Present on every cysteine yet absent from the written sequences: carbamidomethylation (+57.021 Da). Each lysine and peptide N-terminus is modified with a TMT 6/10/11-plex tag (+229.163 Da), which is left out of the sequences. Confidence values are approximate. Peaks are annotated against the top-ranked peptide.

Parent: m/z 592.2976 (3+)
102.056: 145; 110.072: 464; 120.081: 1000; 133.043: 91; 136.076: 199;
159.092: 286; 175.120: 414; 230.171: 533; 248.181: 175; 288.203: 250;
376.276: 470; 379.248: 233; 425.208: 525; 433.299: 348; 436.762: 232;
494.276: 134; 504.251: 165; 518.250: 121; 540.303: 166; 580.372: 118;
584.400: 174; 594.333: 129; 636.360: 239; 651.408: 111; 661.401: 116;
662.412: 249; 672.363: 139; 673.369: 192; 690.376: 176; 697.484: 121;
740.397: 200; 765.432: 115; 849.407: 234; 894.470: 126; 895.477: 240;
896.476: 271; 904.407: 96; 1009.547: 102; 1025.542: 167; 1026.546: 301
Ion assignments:
120.081 → imm(F)
230.171 → intact tag
425.208 → b5^2
376.276 → y1
110.072 → imm(H)
433.299 → y2
159.092 → imm(W)
849.407 → b5
740.397 → y4
136.076 → imm(Y)
540.303 → b2
518.250 → b6^2
133.043 → imm(C(cam))
Candidates, best first:
* FYHGDWFCGK: very high, 98%
Mods: only the fixed ones | Elemental formula: C79[13C]8H117N17[15N]2O19S | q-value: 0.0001 | From protein: Sphingomyelin phosphodiesterase 2 (Smpd2, Q9ET64) | Location: 107-116 | Organism: Rattus norvegicus | Precursor neutral mass: 1773.871 Da | Residues whose order the peaks leave open: F1-Y2, H3-D5, F7-C8

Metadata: Organism: Rattus norvegicus. Conditions of this sample: material: adenohypophysis; multiplexed conditions: negative control and GnRH (gonadorelin) treated. The sample was digested using trypsin. The spectra come from Q Exactive HF, and fragmentation was by HCD.